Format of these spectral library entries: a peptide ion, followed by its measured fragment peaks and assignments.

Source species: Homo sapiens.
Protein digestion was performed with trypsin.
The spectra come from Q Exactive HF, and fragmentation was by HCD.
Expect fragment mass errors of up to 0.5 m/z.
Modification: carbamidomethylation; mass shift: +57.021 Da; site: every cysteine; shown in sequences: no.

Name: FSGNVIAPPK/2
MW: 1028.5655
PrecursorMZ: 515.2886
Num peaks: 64
120.27 206
129.10 311 y1-18
130.13 252
131.23 110
136.09 122
143.06 308
147.18 258 y1
157.04 110
159.15 178
169.12 148
171.16 139
175.12 379
196.13 214
197.13 267
198.19 111
199.15 114
200.18 130
207.18 233 a2
213.21 128
214.15 441
215.16 125
217.17 156 b2-18
227.20 145 y2-17
228.11 130
234.14 319
235.18 198 b2
237.17 140
244.27 292 y2
248.03 108
271.20 217
272.15 136
289.13 115
305.17 122
319.08 113
323.20 136
329.19 130
331.14 118
341.21 999 y3
342.17 110
383.22 221
385.36 109
394.26 123 y4-18
412.19 253 y4
444.01 152
456.22 117
463.22 136
487.25 246 b5-18
496.32 145
497.27 211
498.28 208
536.33 147
621.28 306
635.28 120
683.25 138
723.44 248
724.43 155
768.27 384
781.36 210
782.43 125
787.47 110
795.37 130
858.57 174
882.54 152 y9
925.47 147
Estimated probability: 0.99